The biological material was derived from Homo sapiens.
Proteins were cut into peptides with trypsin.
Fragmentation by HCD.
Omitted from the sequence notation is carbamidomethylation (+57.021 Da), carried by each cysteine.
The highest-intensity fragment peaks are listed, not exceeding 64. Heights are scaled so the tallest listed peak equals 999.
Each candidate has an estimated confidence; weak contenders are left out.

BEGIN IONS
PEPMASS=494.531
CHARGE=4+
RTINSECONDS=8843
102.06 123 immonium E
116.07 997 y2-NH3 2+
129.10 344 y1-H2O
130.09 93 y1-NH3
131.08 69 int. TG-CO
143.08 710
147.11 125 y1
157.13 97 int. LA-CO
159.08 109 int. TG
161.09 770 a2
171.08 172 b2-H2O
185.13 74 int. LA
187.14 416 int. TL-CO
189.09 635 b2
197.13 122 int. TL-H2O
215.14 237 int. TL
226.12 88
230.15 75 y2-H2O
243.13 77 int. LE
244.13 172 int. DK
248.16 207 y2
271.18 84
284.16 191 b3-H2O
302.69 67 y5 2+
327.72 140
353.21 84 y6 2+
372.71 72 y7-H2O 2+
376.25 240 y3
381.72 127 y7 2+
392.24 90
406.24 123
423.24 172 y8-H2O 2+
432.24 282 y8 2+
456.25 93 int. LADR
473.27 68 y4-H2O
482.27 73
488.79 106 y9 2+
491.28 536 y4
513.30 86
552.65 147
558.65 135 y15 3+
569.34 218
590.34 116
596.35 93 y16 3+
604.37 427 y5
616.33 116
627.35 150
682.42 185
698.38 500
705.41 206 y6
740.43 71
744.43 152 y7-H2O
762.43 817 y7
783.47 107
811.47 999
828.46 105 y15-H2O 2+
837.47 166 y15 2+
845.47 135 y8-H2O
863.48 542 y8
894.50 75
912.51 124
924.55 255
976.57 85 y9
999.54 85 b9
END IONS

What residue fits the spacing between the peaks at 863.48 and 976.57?
The observed gap, 113.09, agrees with the residue mass of leucine or isoleucine (L/I), 113.08.

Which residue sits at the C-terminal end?
That is lysine (K).

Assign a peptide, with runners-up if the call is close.
- STLADRLLELTGTIDKTK	99%

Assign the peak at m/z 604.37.
m/z 604.37 is y5: the last 5 residues (IDKTK), charge 1+.

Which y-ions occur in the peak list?
y1, y2, y3, y4, y5, y6, y7, y8, y9, y15 and y16.